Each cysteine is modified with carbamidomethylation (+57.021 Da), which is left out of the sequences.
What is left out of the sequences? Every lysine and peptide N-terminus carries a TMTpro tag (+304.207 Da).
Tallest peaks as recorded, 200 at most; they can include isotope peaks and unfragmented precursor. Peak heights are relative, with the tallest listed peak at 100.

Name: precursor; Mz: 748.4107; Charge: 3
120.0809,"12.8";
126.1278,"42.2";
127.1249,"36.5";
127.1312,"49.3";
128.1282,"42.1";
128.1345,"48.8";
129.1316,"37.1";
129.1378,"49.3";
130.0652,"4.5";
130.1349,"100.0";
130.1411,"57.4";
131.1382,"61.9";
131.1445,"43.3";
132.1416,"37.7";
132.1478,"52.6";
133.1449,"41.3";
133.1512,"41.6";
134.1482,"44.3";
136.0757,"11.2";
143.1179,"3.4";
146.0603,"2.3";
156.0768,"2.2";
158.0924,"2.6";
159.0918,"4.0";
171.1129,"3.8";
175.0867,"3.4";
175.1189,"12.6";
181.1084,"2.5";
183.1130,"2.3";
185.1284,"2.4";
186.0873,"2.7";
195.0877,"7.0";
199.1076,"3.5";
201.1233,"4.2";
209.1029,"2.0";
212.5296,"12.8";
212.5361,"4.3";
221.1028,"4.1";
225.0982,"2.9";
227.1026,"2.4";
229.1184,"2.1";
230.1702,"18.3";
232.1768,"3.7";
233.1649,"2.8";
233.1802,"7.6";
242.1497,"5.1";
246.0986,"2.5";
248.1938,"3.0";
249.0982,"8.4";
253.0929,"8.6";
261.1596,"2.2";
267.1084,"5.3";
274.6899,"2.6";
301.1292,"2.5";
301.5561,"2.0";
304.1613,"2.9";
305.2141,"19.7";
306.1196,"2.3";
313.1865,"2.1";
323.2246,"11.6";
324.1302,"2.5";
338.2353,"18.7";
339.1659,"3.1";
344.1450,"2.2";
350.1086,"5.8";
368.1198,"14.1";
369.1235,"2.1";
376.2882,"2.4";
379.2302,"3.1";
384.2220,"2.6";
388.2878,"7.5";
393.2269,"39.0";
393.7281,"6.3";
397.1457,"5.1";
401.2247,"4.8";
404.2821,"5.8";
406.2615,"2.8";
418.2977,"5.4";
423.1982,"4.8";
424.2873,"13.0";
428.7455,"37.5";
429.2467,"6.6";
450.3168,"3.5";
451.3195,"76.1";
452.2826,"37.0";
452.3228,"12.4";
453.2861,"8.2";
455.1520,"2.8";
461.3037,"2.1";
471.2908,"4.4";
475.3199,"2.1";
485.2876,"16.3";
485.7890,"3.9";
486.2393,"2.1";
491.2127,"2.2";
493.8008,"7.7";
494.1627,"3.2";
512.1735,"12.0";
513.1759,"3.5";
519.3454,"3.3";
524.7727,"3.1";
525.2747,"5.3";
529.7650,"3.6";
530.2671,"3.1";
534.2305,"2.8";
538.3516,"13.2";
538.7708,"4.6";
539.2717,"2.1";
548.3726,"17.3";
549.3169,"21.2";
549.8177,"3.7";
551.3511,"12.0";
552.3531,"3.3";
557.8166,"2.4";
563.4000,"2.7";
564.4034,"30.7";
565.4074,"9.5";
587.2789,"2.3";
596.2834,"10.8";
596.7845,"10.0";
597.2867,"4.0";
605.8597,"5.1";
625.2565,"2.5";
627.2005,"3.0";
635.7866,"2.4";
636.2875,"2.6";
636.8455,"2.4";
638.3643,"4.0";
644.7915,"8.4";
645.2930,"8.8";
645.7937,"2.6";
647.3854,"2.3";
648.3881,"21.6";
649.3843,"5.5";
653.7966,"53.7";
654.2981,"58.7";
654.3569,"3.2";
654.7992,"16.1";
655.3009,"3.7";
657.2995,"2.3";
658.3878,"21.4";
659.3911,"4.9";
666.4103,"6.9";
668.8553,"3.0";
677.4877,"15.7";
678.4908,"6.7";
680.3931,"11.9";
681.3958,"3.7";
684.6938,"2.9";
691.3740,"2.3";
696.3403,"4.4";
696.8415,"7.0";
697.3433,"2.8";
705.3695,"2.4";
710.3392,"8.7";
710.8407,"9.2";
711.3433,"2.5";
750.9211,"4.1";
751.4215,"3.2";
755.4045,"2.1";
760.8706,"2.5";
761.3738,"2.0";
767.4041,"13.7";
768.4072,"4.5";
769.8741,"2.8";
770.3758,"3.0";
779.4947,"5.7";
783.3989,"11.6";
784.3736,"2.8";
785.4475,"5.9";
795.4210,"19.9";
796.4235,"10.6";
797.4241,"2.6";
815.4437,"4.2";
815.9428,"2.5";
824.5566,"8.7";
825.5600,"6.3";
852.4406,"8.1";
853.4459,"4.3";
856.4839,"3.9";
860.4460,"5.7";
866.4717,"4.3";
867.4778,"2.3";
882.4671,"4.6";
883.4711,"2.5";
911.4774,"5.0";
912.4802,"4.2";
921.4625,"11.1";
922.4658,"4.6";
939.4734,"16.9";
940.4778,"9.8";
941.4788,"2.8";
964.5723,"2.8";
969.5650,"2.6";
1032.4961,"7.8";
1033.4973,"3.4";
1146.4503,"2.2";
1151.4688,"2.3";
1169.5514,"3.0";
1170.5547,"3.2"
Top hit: FVEDGSHDDLFLIK (0.99)
Modifications: only the fixed ones; Formula: C91[13C]14H161N19[15N]4O30; Error: -1.3 ppm; Share of listed intensity explained: 66%; Bonds covered: 13 of 13; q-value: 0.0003
Peak identities: 120.08 F immonium, 126.13 tag reporter, 127.12 tag reporter, 127.13 tag reporter, 128.13 tag reporter, 128.13 tag reporter, 129.13 tag reporter, 129.14 tag reporter, 130.13 tag reporter, 130.14 tag reporter, 131.14 tag reporter, 131.14 tag reporter, 132.14 tag reporter, 132.15 tag reporter, 133.14 tag reporter, 133.15 tag reporter, 134.15 tag reporter, 305.21 cleaved tag, 344.15 internal VED, 368.12 internal HDD, 369.12 internal HDD isotope, 397.15 internal DGSH, 424.29 a1, 451.32 y1, 452.28 b1, 452.32 y1 isotope, 453.29 b1 isotope, 455.15 internal SHDD, 491.21 internal DDLF, 529.77 b7-H2O(2+), 530.27 b7-H2O(2+) isotope, 538.77 b7(2+), 539.27 b7(2+) isotope, 551.35 b2, 552.35 b2 isotope, 564.40 y2, 565.41 y2 isotope, 587.28 b8-H2O(2+), 596.28 b8(2+), 596.78 b8(2+) isotope, 597.29 b8(2+) 2nd isotope, 644.79 b9-H2O(2+), 645.29 b9-H2O(2+) isotope, 645.79 b9-H2O(2+) 2nd isotope, 653.80 b9(2+), 654.30 b9(2+) isotope, 654.80 b9(2+) 2nd isotope, 655.30 b9(2+) 3rd isotope, 677.49 y3, 678.49 y3 isotope, 680.39 b3, 681.40 b3 isotope, 710.34 b10(2+), 710.84 b10(2+) isotope, 711.34 b10(2+) 2nd isotope, 795.42 b4, 796.42 b4 isotope, 797.42 b4 2nd isotope, 824.56 y4, 825.56 y4 isotope, 852.44 b5, 853.45 b5 isotope, 911.48 a6, 912.48 a6 isotope, 921.46 b6-H2O, 922.47 b6-H2O isotope, 939.47 b6, 940.48 b6 isotope, 941.48 b6 2nd isotope
Likely interfering peptide: TLEHALQLAGQLQSK/3 at m/z 749.11, with 519.35 b2, 538.35 y2, 648.39 b3, 666.41 y3, 779.49 y4, 785.45 b4, 856.48 b5, 964.57 y6, 969.57 b6

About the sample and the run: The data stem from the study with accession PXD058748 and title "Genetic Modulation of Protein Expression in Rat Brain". organism=Rattus norvegicus. Experimental condition: material: whole brain. Digestion was done with trypsin. Instrument: Orbitrap Fusion (fragmentation by HCD).